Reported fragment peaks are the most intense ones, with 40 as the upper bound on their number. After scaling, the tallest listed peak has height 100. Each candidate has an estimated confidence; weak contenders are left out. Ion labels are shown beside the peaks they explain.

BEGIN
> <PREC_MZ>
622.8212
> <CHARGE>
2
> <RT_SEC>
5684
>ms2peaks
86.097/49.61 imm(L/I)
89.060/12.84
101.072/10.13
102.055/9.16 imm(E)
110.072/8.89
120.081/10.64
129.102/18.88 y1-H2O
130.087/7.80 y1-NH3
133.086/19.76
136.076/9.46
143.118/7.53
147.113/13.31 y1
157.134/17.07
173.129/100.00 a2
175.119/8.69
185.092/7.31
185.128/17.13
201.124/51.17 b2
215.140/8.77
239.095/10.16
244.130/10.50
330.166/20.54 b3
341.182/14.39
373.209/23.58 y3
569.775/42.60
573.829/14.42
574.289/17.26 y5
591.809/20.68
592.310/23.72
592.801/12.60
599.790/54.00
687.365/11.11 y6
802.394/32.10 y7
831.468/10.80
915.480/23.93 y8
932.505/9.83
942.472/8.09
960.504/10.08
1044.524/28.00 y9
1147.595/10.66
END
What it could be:
* SIEIDISNPEK (99%)
Modifications: none | Molecular formula: C53H89N13O21 | Calculated mass: 1243.6296 Da | Intensity explained: 51% | Bonds covered: 7 of 10 | Source protein: Lysine-specific demethylase JMJ27 (JMJ27, Q8VYB9) | Organism: Arabidopsis thaliana | Stretches of unproven order: S1-I2, S7-N8, P9-E10

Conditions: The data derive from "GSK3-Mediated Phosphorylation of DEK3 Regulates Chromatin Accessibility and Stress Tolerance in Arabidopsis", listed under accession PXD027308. Organism of origin: Arabidopsis thaliana. Conditions of this sample: material: seedling nuclei; time: 10 days old; genotype: DEK3 T313A-GFP (phospho-null); treatment: GFP immunoprecipitation; extract: anti-GFP pull-down of cross-linked nuclear extract. Digest: trypsin. The measurements used Q Exactive as the mass spectrometer and HCD for fragmentation.